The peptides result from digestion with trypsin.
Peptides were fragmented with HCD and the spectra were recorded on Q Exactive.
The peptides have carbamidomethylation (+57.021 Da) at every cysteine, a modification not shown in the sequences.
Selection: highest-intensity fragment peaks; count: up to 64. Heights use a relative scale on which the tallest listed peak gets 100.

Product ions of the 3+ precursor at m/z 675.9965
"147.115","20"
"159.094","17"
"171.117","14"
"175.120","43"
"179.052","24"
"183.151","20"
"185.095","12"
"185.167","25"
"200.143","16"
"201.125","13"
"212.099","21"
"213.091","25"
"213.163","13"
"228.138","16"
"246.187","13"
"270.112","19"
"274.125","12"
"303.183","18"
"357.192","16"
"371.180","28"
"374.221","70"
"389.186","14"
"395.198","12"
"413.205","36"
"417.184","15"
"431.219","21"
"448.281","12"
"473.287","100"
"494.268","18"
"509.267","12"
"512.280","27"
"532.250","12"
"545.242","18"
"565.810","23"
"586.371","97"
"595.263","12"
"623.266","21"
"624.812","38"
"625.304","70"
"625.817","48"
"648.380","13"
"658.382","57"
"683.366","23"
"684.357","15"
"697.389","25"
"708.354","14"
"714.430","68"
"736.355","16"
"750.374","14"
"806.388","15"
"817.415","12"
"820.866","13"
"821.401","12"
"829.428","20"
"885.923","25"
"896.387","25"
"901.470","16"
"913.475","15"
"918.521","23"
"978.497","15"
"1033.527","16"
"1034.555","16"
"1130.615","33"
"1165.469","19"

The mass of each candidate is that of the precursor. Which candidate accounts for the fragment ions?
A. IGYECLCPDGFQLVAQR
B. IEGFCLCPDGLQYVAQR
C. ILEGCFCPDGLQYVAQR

Candidate A, IGYECLCPDGFQLVAQR. Match counts for b and y ions: 11 for A, 4 for B and 4 for C.

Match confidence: secure
Peak annotations: 473.287 y4; 586.371 y5; 374.221 y3; 714.430 y6; 175.120 y1; 1130.615 y10; 371.180 internal LCP; 697.389 y6-NH3; 896.387 b7; 565.810 y10^2; 918.521 y8; 623.266 b5; 1165.469 b10; 270.112 internal PDG; 545.242 internal PDGFQ; 303.183 y2; 1033.527 y9; 357.192 y3-NH3; 171.117 b2; 595.263 a5